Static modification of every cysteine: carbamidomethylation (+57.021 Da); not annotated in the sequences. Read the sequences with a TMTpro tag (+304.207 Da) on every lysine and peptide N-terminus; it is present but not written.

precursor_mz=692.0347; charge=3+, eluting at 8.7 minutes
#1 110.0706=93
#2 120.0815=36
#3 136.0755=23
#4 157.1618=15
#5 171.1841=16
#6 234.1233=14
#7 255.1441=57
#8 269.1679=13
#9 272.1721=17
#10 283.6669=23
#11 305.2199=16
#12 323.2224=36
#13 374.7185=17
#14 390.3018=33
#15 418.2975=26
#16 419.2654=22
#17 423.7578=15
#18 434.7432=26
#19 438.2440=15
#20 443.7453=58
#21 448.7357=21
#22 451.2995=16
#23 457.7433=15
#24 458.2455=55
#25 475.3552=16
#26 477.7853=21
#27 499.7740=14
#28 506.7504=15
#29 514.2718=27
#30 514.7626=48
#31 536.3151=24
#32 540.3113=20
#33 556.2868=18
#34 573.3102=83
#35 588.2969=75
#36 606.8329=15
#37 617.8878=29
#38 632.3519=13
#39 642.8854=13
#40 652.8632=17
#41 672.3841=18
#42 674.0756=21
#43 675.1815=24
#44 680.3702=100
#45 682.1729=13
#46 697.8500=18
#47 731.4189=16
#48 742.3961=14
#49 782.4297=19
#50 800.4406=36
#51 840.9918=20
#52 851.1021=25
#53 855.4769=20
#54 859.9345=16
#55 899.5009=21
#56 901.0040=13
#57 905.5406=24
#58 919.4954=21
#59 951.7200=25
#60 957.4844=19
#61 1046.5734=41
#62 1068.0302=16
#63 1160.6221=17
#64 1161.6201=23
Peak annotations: 680.3702 b(4), 110.0706 imm H, 573.3102 y(5), 588.2969 b(8)^2+, 255.1441 y(2)-17, 514.7626 b(7)^2+, 1046.5734 y(9), 800.4406 y(7), 120.0815 imm F, 1161.6201 y(10) M+1, 419.2654 b(1), 448.7357 b(6)-18^2+, 899.5009 y(8), 556.2868 y(5)-17, 672.3841 y(6), 1160.6221 y(10), 272.1721 y(2), 457.7433 b(6)^2+, 742.3961 b(11)-18^2+
Interpretation: NFGGPHNFVQVPGFPR
Reliability: confident
Runners-up: none found
PTMs: only the fixed ones
Elemental formula: C91[13C]7H141N25[15N]2O23
Error: -2.2 ppm
Explained intensity: 44%
From protein: Contactin-associated protein 1 (CNTNAP1, P78357)
Residues: 364-379
Organism: Homo sapiens
Measured neutral mass: 2073.082 Da
Termini: one end was not made by the enzyme
Stretches of unproven order: F2-G4, P5-H6, P12-F14, P15-R16

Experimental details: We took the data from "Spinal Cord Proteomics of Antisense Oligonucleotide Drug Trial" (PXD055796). The sample comes from Homo sapiens. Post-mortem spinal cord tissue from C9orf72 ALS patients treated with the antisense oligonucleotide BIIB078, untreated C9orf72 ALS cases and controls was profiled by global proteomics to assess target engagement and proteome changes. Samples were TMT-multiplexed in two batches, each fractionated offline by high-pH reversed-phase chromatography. Sample conditions: run type: fraction series; material: spinal cord tissue; extract: high-pH reversed-phase peptide fraction; fraction: 24. Proteins were digested with trypsin. Instrument: Orbitrap Astral (fragmentation by HCD).